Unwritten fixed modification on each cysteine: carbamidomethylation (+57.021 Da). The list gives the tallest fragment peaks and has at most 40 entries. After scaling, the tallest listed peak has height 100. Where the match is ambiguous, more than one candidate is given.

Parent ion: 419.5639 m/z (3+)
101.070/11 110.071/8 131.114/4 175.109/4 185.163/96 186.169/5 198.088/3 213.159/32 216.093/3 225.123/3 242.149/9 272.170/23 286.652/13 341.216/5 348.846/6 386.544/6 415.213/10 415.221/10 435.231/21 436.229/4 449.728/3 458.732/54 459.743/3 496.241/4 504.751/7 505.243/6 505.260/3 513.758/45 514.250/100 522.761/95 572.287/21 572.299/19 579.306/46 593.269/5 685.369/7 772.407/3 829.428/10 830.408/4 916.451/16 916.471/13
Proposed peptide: VLQSGSIHYPR
Assignment confidence: 0.99
Chemical formula: C56H89N17O16; Calculated monoisotopic mass: 1255.6673 Da; Mass error: +2.0 ppm; Intensity explained: 87%; Bonds covered: 9 of 10; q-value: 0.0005; Measured neutral mass: 1255.670 Da
Fragment assignments:
immonium Q 101.070
immonium H 110.071
a2 185.163
a2 iso1 186.169
int QS-H2O 198.088
b2 213.159
int QS 216.093
int LQ 242.149
y2 272.170
y4^2+ 286.652
b3 341.216
y9^3+ 348.846
y10^3+ 386.544
y7^2+ 415.221
y3 435.231
y3 iso1 436.229
y8-H2O^2+ 449.728
y8^2+ 458.732
y9-H2O^2+ 513.758
y9-NH3^2+ 514.250
y9^2+ 522.761
b6 572.299
y10^2+ 579.306
y6 772.407
y7 829.428
y8 916.471

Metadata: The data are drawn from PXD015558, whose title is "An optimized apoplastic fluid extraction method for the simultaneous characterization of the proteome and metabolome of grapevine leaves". Material from Vitis vinifera was analysed. enzyme=trypsin. Which instrument? TripleTOF 6600.